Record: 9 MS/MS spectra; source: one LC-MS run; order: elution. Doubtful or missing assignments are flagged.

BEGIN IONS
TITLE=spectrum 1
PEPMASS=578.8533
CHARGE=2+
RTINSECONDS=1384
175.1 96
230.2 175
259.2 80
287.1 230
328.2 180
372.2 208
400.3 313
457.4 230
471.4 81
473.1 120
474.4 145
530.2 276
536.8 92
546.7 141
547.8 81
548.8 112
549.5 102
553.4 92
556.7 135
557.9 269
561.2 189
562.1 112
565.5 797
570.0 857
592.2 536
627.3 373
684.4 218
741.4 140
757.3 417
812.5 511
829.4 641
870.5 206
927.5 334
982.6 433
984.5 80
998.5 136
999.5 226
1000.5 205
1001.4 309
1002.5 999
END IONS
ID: not identified
Observed mass: 1155.692 Da

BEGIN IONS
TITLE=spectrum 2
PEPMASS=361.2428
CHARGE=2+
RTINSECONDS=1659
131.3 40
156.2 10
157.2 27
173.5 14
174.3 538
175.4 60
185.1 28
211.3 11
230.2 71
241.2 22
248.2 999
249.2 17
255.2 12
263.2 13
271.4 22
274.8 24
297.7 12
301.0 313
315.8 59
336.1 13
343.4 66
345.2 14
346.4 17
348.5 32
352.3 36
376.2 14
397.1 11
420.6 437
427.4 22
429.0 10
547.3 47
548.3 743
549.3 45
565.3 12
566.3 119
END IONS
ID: none found
Observed mass: 720.471 Da

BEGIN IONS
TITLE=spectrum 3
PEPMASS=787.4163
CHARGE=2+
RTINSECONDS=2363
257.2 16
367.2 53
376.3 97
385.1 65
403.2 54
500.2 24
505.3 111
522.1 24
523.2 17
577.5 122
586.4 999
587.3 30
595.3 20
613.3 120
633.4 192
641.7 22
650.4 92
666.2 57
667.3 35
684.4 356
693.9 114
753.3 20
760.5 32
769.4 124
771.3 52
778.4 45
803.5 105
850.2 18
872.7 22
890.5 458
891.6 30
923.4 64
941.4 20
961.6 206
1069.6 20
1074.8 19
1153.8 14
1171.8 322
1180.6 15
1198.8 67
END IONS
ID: no reliable match
Observed mass: 1572.818 Da

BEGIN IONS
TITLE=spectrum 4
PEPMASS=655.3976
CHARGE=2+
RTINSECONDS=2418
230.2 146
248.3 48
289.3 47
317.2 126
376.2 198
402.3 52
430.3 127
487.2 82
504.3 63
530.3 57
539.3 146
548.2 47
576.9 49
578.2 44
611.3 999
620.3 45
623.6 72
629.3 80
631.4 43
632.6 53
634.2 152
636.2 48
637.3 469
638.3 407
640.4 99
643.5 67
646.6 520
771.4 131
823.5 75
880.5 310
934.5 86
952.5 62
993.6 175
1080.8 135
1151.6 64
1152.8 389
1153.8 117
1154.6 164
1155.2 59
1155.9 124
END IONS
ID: (+229.16)-SLGK(+42.01)NYK(+229.16)
Match probability: 0.85
Close rivals: something else, probability 0.15
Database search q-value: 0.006; Observed mass: 1308.781 Da
Explained peaks: 376.2: y1 +K(+229.16), 539.3: y2 +Y, 823.5: y4 +K(+42.01)N, 880.5: y5 +G, 993.6: y6 +L, 317.2: b1 +(+229.16)-S, 430.3: b2 +L, 487.2: b3 +G, 771.4: b5 +K(+42.01)N, 934.5: b6 +Y, 640.4: b4-17, 289.3: a1, 402.3: a2, 629.3: a4, 646.6: parent-18^2

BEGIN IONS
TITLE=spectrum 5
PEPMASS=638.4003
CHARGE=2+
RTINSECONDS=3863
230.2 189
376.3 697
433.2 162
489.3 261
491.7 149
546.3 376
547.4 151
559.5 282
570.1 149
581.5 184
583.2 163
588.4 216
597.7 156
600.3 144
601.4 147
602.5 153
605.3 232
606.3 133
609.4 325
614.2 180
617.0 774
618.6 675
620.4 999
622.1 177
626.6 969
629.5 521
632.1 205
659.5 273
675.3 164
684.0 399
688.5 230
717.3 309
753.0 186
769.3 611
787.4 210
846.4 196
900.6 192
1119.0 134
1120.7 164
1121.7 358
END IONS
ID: (+229.16)-SIEEVIK(+229.16)
Match probability: 0.70
Close rivals: something else, probability 0.30
Observed mass: 1274.786 Da
Explained peaks: 376.3: y1 +K(+229.16), 489.3: y2 +I, 588.4: y3 +V, 717.3: y4 +E, 846.4: y5 +E, 559.5: b3 +(+229.16)-SIE, 688.5: b4 +E, 787.4: b5 +V, 900.6: b6 +I, 769.3: b5-18, 629.5: parent-18^2

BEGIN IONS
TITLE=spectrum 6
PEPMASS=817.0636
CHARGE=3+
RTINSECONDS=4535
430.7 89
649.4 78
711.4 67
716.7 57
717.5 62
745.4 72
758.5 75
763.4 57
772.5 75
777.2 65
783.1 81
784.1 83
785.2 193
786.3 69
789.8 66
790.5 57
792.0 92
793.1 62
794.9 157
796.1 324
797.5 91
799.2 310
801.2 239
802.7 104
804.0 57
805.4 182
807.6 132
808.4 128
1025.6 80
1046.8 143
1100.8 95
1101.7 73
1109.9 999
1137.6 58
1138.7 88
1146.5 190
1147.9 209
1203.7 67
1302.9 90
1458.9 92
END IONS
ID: (+229.16)-QYQATGFLWEQYSDRDGR
Match probability: 0.75
Close rivals: something else, probability 0.25
Observed mass: 2448.169 Da
Explained peaks: 1046.8: y17^2, 649.4: b3 +(+229.16)-QYQ, 1025.6: b7, 1138.7: b8 +L, 1109.9: b16^2, 1100.8: b16-18^2

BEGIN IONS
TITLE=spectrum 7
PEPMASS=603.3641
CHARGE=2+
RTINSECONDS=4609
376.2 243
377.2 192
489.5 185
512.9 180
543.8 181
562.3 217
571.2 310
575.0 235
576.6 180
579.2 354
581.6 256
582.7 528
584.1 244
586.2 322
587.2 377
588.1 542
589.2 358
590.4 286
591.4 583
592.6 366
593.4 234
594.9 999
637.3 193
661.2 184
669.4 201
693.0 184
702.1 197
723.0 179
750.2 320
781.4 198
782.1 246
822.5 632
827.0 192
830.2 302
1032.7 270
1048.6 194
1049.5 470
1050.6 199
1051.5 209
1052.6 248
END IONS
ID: not identified
Observed mass: 1204.714 Da

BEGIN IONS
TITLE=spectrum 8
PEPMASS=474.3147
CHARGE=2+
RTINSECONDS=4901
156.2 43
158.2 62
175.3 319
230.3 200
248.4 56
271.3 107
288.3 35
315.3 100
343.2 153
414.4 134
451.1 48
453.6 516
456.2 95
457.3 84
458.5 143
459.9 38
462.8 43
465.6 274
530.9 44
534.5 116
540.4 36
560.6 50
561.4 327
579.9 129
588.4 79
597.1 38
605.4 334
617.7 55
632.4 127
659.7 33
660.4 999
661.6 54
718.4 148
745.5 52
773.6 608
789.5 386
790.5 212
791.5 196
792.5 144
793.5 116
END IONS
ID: none found
Observed mass: 946.615 Da

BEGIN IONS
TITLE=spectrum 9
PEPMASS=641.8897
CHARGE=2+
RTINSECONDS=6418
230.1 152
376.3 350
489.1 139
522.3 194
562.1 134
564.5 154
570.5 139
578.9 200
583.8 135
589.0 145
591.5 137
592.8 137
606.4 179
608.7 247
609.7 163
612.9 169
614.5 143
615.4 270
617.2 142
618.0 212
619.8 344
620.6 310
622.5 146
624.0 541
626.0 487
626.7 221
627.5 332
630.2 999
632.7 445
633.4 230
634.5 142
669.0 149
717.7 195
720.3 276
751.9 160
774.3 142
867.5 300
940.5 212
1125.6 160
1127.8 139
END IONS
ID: no confident match
Observed mass: 1281.765 Da

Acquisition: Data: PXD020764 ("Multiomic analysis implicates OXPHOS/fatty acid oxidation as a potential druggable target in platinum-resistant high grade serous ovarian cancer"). Source organism: Homo sapiens. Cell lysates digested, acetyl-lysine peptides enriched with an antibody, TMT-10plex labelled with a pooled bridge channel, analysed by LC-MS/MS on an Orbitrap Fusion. The digestion used trypsin. The instrument in this experiment was Orbitrap Fusion; ions were fragmented by CID. Fragments were measured at unit resolution, so match them within 0.5 m/z.